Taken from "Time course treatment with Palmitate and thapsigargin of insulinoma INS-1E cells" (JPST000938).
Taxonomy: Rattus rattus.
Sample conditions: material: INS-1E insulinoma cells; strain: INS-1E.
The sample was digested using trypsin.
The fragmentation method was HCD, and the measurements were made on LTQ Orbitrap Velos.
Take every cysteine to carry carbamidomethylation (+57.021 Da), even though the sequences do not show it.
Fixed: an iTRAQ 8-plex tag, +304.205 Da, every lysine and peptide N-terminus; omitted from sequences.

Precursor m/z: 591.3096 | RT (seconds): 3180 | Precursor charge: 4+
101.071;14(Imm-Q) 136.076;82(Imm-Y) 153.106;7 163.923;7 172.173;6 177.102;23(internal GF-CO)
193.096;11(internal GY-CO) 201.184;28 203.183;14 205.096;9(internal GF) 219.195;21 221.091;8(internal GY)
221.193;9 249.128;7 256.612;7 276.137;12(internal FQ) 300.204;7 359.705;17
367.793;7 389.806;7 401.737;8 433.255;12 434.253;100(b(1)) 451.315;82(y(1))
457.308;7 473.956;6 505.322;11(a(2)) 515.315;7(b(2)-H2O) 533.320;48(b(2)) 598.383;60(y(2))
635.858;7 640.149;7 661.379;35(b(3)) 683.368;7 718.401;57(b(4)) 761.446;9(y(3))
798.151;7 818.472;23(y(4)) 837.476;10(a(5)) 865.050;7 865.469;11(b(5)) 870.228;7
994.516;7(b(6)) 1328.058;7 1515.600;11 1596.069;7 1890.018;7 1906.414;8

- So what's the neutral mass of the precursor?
  Computed: 2361.209 Da. Method: (m/z − 1.00728) × 4.

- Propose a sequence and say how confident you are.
  EVQGFESSTFQGYFK
Assignment confidence: near certain, 99%